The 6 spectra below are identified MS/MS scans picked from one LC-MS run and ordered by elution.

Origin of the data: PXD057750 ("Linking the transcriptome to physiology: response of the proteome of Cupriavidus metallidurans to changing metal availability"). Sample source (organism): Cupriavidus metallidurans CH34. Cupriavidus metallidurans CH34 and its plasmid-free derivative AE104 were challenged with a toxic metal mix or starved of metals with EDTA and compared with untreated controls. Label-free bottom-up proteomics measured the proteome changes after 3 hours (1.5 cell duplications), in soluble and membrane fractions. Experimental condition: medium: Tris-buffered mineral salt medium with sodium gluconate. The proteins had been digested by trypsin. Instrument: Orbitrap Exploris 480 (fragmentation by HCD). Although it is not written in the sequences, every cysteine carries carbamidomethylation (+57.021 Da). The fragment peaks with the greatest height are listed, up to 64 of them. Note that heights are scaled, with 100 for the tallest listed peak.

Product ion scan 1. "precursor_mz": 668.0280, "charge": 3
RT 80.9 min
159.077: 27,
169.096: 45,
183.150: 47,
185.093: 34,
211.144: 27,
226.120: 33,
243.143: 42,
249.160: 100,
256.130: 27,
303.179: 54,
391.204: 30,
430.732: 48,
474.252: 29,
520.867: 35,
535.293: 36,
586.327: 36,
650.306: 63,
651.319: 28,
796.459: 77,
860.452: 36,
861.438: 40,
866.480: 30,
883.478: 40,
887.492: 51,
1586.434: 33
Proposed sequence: YINKPLASPASPLDGALM(ox)K
Match confidence: probable
Bonds covered: 6 of 18 | Protein match: Peptidase M20 dimerisation domain-containing protein (Rmet_3665, Q1LH39) | Residues: 382-400 | Organism: Cupriavidus metallidurans
What each peak is: 535.293 (y5) | 650.306 (y6) | 860.452 (y8) | 430.732 (y8 2+) | 474.252 (y9 2+) | 391.204 (b3) | 887.492 (b8) | 796.459 (y8-CH4SO) | 249.160 (a2) | 256.130 (internal-ASP)

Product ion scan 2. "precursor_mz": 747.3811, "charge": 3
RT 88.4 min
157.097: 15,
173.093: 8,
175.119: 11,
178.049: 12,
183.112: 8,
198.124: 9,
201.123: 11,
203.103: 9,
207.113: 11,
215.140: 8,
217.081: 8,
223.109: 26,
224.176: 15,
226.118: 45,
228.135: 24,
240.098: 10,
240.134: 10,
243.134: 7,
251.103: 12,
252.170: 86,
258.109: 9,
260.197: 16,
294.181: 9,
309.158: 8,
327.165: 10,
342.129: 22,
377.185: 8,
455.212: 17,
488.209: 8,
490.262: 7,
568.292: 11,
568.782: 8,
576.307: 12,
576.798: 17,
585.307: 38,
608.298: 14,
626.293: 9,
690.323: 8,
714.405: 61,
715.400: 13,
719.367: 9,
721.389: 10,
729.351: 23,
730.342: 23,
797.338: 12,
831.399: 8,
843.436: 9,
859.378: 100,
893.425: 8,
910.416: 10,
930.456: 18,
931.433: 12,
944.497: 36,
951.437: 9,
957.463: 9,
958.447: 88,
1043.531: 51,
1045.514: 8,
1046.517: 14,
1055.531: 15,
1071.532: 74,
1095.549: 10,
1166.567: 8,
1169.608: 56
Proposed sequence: EEREVSEVLPQTEPEDLIK
Match confidence: probable
Bonds covered: 7 of 18 | Protein match: ATP-dependent Clp protease ATP-binding subunit ClpX (clpX, Q1LM63) | Residues: 280-298 | Organism: Cupriavidus metallidurans
What each peak is: 260.197 (y2) | 714.405 (y6) | 944.497 (y8) | 1169.608 (y10) | 585.307 (y10 2+) | 730.342 (b6) | 859.378 (b7) | 958.447 (b8) | 1071.532 (b9) | 1055.531 (y9-NH3) | 576.307 (y10-H2O 2+) | 576.798 (y10-NH3 2+) | 930.456 (a8) | 198.124 (internal-PQ-CO) | 217.081 (internal-SE) | 226.118 (internal-PQ) | 309.158 (internal-PQT-H2O) | 327.165 (internal-PQT) | 342.129 (internal-PED) | 455.212 (internal-PEDL)

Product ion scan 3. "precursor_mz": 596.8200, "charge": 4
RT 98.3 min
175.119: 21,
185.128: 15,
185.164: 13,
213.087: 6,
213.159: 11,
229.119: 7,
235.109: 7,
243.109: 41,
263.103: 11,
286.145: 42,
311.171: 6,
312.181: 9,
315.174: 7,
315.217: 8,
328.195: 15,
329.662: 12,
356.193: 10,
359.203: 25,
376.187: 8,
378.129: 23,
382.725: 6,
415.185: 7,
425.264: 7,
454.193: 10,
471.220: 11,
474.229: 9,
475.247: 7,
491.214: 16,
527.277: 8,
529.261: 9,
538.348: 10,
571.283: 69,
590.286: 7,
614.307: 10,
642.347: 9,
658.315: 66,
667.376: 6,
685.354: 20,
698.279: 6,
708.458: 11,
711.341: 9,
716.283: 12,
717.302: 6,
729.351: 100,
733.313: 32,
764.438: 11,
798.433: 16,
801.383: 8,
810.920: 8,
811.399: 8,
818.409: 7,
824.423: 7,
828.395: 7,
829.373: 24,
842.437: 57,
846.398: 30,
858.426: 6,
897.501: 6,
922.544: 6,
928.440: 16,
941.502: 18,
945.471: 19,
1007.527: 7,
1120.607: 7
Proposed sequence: KPSSEIESVLGHLNEPELIHR
Match confidence: probable
Bonds covered: 11 of 20 | Protein match: Glutamate 5-kinase (proB, Q1LIQ1) | Residues: 346-366 | Organism: Cupriavidus metallidurans
What each peak is: 175.119 (y1) | 312.181 (y2) | 425.264 (y3) | 538.348 (y4) | 667.376 (y5) | 764.438 (y6) | 382.725 (y6 2+) | 1007.527 (y8) | 1120.607 (y9) | 529.261 (b5) | 642.347 (b6) | 858.426 (b8) | 810.920 (b15 2+) | 798.433 (y14-H2O 2+) | 527.277 (b10-NH3 2+)

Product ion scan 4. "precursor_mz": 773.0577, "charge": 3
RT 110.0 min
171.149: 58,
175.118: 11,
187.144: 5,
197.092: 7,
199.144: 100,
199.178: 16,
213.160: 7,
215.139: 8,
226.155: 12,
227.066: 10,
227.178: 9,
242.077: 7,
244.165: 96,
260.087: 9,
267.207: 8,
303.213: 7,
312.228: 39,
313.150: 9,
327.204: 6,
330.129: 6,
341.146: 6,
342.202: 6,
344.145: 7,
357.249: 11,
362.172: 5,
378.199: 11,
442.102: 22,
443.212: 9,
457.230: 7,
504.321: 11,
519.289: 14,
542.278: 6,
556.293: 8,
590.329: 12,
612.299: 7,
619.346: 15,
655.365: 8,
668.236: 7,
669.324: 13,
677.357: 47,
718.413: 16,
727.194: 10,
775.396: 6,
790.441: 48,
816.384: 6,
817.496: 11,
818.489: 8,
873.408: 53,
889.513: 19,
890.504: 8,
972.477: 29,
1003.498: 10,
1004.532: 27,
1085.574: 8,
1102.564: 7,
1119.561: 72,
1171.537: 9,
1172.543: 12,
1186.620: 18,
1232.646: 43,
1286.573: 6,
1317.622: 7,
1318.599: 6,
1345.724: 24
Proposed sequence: VVQLGDEVEVM(ox)VLDIDEDKR
Match confidence: probable
Bonds covered: 7 of 19 | Protein match: 30S ribosomal protein S1 (rpsA, Q1LQG8) | Residues: 326-345 | Organism: Cupriavidus metallidurans
What each peak is: 175.118 (y1) | 303.213 (y2) | 775.396 (y6) | 1003.498 (y8) | 1102.564 (y9) | 199.144 (b2) | 327.204 (b3) | 873.408 (y7-NH3) | 171.149 (a2) | 342.202 (internal-LDI) | 344.145 (internal-DEV) | 457.230 (internal-EVEV)
Likely also present: GDSVTLVGFGSFSSGK, charge 2, m/z 772.88; its peaks: 260.087 (b3) | 378.199 (y4) | 612.299 (y6) | 816.384 (y8) | 972.477 (y10)

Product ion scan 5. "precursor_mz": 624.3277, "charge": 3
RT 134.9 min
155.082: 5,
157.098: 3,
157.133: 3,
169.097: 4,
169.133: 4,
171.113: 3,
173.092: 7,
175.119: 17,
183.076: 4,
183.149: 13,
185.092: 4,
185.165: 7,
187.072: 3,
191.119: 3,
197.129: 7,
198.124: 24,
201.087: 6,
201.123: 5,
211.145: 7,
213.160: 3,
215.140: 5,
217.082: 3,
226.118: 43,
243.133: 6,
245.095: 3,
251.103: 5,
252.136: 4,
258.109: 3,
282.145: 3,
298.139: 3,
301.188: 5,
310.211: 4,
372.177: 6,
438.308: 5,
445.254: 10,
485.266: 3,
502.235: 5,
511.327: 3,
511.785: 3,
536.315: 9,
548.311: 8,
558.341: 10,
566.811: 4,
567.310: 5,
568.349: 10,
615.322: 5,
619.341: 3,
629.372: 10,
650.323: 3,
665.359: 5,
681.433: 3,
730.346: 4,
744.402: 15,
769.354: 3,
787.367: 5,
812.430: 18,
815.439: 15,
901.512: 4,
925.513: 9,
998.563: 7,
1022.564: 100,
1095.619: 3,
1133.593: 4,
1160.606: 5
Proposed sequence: GVPM(ox)GTVIDGIADALAQAR
Match confidence: probable
Bonds covered: 7 of 18 | Protein match: Adenine deaminase (Rmet_0890, Q1LQ00) | Residues: 112-130 | Organism: Cupriavidus metallidurans
What each peak is: 175.119 (y1) | 445.254 (y4) | 558.341 (y5) | 629.372 (y6) | 744.402 (y7) | 815.439 (y8) | 157.098 (b2)

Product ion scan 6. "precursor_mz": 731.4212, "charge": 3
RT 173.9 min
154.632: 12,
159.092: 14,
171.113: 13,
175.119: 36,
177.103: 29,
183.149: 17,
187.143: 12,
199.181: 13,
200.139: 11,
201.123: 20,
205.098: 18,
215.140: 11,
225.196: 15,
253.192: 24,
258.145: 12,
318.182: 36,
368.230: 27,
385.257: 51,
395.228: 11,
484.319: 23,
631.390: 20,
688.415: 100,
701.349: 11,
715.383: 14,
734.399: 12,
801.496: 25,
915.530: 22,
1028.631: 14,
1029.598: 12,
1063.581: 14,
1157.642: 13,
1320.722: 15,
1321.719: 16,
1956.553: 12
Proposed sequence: GFILGSIIAYELNLGFVPIR
Match confidence: secure
Bonds covered: 11 of 19 | Protein match: Adenine phosphoribosyltransferase (apt, Q1LRM9) | Residues: 74-93 | Organism: Cupriavidus metallidurans
What each peak is: 175.119 (y1) | 385.257 (y3) | 484.319 (y4) | 631.390 (y5) | 915.530 (y8) | 1028.631 (y9) | 1320.722 (y11) | 205.098 (b2) | 318.182 (b3) | 688.415 (b7) | 801.496 (b8) | 368.230 (y3-NH3) | 177.103 (a2) | 171.113 (internal-LG) | 201.123 (internal-SI) | 258.145 (internal-LGS) | 1321.719 (y11 isotope)